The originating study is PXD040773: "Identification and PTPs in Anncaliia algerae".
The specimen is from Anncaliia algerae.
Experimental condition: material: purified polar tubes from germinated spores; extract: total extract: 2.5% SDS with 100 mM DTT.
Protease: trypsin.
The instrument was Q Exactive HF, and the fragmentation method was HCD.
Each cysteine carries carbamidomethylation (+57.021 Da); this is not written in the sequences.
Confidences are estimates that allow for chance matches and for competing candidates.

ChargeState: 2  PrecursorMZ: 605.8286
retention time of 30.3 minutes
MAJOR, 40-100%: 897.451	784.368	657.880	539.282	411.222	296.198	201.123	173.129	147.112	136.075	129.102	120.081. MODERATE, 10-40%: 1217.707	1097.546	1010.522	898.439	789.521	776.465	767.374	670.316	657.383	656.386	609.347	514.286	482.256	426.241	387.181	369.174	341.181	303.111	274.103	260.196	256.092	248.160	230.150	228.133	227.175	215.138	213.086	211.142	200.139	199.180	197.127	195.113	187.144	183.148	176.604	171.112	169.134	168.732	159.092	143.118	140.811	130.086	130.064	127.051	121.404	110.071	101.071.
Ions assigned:
147.112: y1 +K
248.160: y2 +T
411.222: y3 +Y
482.256: y4 +A
539.282: y5 +G
670.316: y6 +M
784.368: y7 +N
897.451: y8 +L
1010.522: y9 +I
1097.546: y10 +S
201.123: b2 +LS
129.102: y1-H2O
130.086: y1-NH3
230.150: y2-H2O
296.198: b3-H2O
173.129: a2
199.180: internal IL-CO
200.139: internal LN-CO
227.175: internal IL
228.133: internal LN
303.111: internal NMG
136.075: Y immonium
Best match: LSILNMGAYTK
Certainty: 99%
Not ruled out: none in contention
Molecular formula: C54H91N13O16S | Calculated mass: 1209.6427 Da | Organism: Anncaliia algerae | Order not shown by the fragments: none